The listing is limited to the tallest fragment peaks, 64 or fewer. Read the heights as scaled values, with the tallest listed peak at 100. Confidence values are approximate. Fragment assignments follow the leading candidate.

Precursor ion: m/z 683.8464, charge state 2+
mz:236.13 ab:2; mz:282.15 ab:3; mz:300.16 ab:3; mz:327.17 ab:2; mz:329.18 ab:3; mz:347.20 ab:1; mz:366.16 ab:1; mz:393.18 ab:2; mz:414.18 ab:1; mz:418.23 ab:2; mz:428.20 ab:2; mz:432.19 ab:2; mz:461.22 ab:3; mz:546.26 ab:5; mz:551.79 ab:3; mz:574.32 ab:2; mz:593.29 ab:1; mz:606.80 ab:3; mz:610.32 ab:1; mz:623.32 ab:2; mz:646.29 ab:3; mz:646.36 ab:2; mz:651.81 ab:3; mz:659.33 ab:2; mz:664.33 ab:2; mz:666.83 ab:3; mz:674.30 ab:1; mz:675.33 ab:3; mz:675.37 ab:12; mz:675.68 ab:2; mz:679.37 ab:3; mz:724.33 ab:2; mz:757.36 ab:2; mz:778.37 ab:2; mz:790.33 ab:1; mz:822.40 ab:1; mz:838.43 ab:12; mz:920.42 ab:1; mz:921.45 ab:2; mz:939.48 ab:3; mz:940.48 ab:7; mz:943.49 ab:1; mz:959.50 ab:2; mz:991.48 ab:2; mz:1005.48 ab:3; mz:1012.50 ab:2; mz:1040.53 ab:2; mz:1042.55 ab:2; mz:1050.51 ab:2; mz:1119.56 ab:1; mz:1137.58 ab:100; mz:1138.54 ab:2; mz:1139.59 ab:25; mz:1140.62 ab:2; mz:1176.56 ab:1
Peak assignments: 347.20 = y3 +EAK, 574.32 = y5 +LN, 675.37 = y6 +T, 838.43 = y7 +Y, 939.48 = y8 +T, 1040.53 = y9 +T, 1137.58 = y10 +P, 327.17 = b3 +TQP, 329.18 = y3-H2O, 1119.56 = y10-H2O, 675.33 = p-NH3^2+, 282.15 = internal PTT-H2O, 300.16 = internal PTT, 366.16 = internal TTY
Peptide: TQPTTYTLNEAK (prob. 99%)
Chemical formula: C59H95N15O22
Theoretical neutral mass: 1365.6776 Da
Share of listed intensity explained: 57%
Taxon: Flavobacterium johnsoniae
Measured neutral mass: 1365.678 Da
Cleavage: one end was not made by the enzyme

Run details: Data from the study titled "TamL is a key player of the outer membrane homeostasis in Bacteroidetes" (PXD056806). Source species: Flavobacterium johnsoniae. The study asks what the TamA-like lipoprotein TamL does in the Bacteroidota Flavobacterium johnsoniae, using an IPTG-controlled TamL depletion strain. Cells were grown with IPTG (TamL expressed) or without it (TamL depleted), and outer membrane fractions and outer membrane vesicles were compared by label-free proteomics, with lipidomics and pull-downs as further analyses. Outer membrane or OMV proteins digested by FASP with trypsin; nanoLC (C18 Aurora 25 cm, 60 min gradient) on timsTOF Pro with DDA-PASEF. Sample details: medium: CYE medium. Proteolytic enzyme: trypsin. Instrument for these spectra: timsTOF Pro.